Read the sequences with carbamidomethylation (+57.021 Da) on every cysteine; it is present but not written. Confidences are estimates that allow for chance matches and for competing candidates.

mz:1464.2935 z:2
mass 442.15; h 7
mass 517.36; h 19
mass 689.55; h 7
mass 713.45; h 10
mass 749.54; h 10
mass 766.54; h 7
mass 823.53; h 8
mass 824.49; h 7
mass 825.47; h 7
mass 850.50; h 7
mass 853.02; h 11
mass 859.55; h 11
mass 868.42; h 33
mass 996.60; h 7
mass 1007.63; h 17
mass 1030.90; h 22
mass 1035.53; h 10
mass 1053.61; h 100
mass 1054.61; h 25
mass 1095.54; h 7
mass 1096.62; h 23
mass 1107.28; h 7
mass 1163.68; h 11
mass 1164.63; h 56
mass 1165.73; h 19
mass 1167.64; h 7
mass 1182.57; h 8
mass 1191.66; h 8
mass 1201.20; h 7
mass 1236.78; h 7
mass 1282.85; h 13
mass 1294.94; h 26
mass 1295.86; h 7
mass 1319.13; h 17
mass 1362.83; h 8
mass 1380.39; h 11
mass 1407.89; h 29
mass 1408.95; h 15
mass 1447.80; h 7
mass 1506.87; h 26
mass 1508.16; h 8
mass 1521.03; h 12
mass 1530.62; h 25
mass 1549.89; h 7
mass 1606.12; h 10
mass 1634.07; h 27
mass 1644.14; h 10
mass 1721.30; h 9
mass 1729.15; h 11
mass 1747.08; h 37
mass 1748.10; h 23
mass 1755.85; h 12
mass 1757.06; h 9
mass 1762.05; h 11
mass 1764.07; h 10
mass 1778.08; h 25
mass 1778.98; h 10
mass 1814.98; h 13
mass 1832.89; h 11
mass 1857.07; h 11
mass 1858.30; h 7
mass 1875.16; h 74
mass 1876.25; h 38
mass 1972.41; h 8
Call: SEVLVLGGIPGQGDVVLLQPDQPVPN(deam)GTK
Probability: 70%
Could also be: another sequence or form (30%)
Fragment assignments: 1053.61 y10; 1875.16 b19; 1164.63 y11-NH3; 1876.25 b19 M+1; 1747.08 b18; 868.42 b9; 1407.89 y13; 1634.07 b17; 1506.87 y14; 1054.61 y10 M+1; 1778.08 y17; 1748.10 b18 M+1; 1030.90 y20++; 1165.73 y11-NH3 M+1; 517.36 y5; 1408.95 y13 M+1; 1521.03 b16; 1163.68 y11-H2O; 1857.07 b19-H2O; 1729.15 b18-H2O; 1778.98 y17 M+1; 1035.53 y10-H2O; 1606.12 y15; 713.45 y7; 823.53 y8-H2O; 850.50 b9-H2O

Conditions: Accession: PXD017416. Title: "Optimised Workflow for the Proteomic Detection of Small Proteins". Sample: Bacillus subtilis subsp. subtilis str. 168. Recorded for this sample: strain: 168 trp+; material: cells (intracellular proteins); extract: Lys-C digest; method: LTQ Orbitrap Elite, CID. MS/MS fragmentation: CID. Expect fragment mass errors of up to 0.5 m/z.